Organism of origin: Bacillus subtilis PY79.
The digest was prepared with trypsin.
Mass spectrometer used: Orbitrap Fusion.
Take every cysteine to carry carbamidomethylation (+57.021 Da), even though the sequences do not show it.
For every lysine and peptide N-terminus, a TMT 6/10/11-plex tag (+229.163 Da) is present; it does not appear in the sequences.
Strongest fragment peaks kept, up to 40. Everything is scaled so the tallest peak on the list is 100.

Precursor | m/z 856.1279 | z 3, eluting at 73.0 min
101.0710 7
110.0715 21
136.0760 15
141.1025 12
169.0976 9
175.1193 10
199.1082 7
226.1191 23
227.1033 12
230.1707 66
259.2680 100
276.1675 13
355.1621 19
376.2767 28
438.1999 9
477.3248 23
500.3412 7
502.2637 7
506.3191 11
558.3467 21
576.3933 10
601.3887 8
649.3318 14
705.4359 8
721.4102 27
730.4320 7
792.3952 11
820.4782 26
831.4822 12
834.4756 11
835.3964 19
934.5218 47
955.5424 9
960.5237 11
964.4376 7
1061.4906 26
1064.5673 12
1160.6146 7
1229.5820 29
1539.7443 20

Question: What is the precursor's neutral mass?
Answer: 2565.362 Da, where the mass equals 3 times (m/z − 1.00728).

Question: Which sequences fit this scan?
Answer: SLQYVNPEQTLTEEEVTK
Probability: 99%

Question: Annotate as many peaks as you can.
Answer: {"y1 +K": 376.2767, "y2 +T": 477.3248, "y3 +V": 576.3933, "y4 +E": 705.4359, "y5 +E": 834.4756, "y7 +TE": 1064.5673, "b3 +SLQ": 558.3467, "b4 +Y": 721.4102, "b5 +V": 820.4782, "b6 +N": 934.5218, "b8 +PE": 1160.6146, "internal PEQ": 355.1621, "Q immonium": 101.0710, "Y immonium": 136.0760, "cleaved tag": 230.1707}